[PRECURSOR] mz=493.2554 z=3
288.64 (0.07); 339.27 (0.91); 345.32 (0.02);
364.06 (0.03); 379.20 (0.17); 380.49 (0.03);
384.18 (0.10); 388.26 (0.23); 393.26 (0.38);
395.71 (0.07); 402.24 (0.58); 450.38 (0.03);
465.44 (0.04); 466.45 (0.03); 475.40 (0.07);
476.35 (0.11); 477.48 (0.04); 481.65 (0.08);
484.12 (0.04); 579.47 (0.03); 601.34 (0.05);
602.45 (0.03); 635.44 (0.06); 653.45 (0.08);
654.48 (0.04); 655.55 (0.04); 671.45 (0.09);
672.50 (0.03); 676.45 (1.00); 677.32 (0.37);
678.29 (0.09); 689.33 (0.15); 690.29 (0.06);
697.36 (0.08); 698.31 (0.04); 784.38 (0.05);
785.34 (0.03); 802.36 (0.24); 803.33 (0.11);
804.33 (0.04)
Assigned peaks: b6^2+ = 345.32; b3 = 384.18; b8^2+ = 450.38; y5 = 579.47; y6 = 676.45; y6 isotope = 677.32; b6 = 689.33; b6 isotope = 690.29; b7 = 802.36; b7 isotope = 803.33
Ranked matches:
1) FHVSMSLPDFVAK, 0.90
PTMs: none
Calculated mass: 1476.7435 Da
Precursor mass error: +0.6 ppm
Explained intensity: 37%
Bond coverage: 4 of 12
Protein match: Lysine--tRNA ligase (CHLRE_03g160500v5, A8J7C8)
Protein positions: 106-118
Species: Chlamydomonas reinhardtii
Measured neutral mass: 1476.744 Da

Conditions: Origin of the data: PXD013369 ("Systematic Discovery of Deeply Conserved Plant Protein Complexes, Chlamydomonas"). Species of origin: Chlamydomonas reinhardtii. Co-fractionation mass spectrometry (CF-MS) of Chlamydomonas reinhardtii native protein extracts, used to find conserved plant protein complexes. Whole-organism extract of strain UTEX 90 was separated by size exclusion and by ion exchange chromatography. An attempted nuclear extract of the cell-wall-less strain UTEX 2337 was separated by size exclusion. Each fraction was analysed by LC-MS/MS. Sample conditions: run type: fraction series; material: whole cells; fraction: 50. Proteolytic enzyme: trypsin. These are CID spectra. The fragment scans are low resolution (about ±0.5 m/z).